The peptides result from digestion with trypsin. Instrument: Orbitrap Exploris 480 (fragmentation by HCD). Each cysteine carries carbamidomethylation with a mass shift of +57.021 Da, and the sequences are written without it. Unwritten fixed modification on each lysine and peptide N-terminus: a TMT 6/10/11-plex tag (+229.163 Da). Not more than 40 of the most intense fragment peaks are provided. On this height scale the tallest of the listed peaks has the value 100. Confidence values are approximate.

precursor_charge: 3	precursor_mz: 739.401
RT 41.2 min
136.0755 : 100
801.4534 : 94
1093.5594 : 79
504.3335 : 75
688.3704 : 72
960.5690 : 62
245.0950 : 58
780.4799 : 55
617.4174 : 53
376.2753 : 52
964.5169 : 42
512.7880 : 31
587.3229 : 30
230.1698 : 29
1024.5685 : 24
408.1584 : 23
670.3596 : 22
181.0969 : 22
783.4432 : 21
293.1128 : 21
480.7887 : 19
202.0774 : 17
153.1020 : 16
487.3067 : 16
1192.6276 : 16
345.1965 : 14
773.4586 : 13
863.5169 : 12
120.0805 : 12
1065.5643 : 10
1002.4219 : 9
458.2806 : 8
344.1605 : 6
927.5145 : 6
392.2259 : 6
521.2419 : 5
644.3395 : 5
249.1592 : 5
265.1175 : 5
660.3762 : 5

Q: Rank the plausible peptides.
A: DLETIYEVPM[+15.9949]YLQK, probability 99%

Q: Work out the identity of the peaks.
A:
376.28 → y1
504.33 → y2
617.42 → y3
780.48 → y4
927.51 → y5
1024.57 → y6
512.79 → y6^2
345.20 → b1
458.28 → b2
587.32 → b3
688.37 → b4
801.45 → b5
964.52 → b6
1093.56 → b7
1192.63 → b8
487.31 → y2-17
863.52 → y5-64
960.57 → y6-64
480.79 → y6-64^2
670.36 → b4-18
783.44 → b5-18
660.38 → a4
773.46 → a5
1065.56 → a7
245.10 → internal-PM[+15.9949]
265.12 → internal-YE-28
293.11 → internal-YE
344.16 → internal-VPM[+15.9949]
408.16 → internal-PM[+15.9949]Y
521.24 → internal-PM[+15.9949]YL
136.08 → immonium Y
230.17 → intact tag

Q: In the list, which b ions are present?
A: b1, b2, b3, b4, b5, b6, b7 and b8.

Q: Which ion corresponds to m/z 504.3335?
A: The ion y2 gives the peak at m/z 504.3335; it corresponds to the last 2 residues (QK), charge 1+.

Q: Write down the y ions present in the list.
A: y1, y2, y3, y4, y5 and y6.